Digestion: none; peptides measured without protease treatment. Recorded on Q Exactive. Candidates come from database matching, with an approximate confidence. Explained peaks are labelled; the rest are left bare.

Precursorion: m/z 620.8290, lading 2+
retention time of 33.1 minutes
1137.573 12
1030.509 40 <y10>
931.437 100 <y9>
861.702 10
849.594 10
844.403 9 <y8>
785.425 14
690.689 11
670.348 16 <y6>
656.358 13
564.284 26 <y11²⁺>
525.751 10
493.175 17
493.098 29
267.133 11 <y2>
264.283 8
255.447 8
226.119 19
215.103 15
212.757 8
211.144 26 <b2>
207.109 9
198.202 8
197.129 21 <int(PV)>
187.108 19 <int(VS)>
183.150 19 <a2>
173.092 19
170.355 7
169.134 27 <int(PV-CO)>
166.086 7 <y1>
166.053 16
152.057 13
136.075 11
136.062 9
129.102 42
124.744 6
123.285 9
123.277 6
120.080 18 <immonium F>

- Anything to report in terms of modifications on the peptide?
  No modifications to list.

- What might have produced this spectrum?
  #1 LPVSSSKSTSTF (99%)

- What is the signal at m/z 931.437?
  m/z 931.437 is due to y9, that is, the last 9 residues (SSSKSTSTF), charge 1+.

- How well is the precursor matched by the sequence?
  A theoretical m/z of 620.8246 puts the error at +7.1 ppm.

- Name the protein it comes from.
  BRD4-interacting chromatin-remodeling complex-associated protein-like (BICRAL, Q6AI39), residues 587 to 598.